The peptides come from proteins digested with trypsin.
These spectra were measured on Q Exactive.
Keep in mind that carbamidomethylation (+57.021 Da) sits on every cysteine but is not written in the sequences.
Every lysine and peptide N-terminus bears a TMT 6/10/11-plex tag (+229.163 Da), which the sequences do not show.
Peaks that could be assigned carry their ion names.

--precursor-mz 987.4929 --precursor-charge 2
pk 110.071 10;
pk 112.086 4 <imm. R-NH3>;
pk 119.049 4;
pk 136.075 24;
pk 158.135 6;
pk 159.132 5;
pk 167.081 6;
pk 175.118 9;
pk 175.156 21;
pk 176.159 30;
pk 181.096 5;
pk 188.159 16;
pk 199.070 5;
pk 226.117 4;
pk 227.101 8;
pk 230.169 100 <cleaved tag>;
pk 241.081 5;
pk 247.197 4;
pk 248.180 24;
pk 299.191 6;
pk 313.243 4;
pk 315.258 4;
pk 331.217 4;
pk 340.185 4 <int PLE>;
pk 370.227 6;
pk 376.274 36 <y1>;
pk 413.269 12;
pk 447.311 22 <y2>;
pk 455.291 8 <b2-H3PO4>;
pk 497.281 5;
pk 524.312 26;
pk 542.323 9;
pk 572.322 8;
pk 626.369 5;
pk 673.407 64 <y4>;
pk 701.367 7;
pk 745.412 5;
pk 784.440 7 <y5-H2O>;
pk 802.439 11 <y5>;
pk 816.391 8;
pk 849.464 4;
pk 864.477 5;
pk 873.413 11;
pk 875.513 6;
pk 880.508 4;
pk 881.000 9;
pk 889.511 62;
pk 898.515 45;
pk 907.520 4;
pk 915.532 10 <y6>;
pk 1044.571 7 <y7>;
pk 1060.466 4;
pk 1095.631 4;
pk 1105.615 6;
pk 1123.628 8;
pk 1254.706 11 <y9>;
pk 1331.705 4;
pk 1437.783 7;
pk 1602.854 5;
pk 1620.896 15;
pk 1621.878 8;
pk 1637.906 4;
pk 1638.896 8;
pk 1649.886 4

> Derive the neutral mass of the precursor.
1972.971 Da, where the mass equals 2 times (m/z − 1.00728).

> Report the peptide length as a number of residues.
Peptide length = 12 residues.

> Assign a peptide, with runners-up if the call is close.
S[Phospho]RS[Phospho]PLELEPEAK
Est. probability: 0.99
Competing matches: n/a